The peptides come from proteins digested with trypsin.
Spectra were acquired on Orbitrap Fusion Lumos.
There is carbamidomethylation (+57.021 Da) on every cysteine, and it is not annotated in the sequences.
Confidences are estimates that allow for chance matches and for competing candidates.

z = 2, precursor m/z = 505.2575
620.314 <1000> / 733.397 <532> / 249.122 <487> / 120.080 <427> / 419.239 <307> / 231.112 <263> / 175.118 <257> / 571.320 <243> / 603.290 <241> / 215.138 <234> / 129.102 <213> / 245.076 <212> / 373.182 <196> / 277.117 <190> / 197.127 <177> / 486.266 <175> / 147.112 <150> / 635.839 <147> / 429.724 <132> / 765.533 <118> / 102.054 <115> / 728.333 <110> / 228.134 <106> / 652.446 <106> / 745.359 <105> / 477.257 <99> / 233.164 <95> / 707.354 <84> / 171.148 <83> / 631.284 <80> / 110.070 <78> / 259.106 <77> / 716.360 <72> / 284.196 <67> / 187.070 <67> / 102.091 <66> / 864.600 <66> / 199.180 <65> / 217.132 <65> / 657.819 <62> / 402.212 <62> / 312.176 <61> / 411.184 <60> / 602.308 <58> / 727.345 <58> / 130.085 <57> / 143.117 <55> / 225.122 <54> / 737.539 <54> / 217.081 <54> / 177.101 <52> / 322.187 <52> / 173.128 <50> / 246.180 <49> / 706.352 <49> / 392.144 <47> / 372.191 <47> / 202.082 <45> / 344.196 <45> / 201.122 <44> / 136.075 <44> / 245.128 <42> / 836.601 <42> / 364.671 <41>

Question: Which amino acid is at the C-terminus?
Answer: Arginine [R].

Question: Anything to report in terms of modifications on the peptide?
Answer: The answer is no.

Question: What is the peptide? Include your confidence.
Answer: EFINSPFR
Match confidence: 99%

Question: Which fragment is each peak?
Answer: 175.118 (y1 +R), 322.187 (y2 +F), 419.239 (y3 +P), 620.314 (y5 +NS), 733.397 (y6 +I), 277.117 (b2 +EF), 402.212 (y3-NH3), 245.128 (y4-NH3²⁺), 602.308 (y5-H2O), 603.290 (y5-NH3), 259.106 (b2-H2O), 372.191 (b3-H2O), 102.054 (a1), 249.122 (a2), 202.082 (internal-NS), 228.134 (internal-IN), 120.080 (imm F)

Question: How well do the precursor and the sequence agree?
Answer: With a calculated m/z of 505.2587, the error comes to -2.4 ppm.

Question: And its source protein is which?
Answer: Transient receptor potential cation channel subfamily V member 4 (TRPV4, Q9HBA0), residues 225 to 232.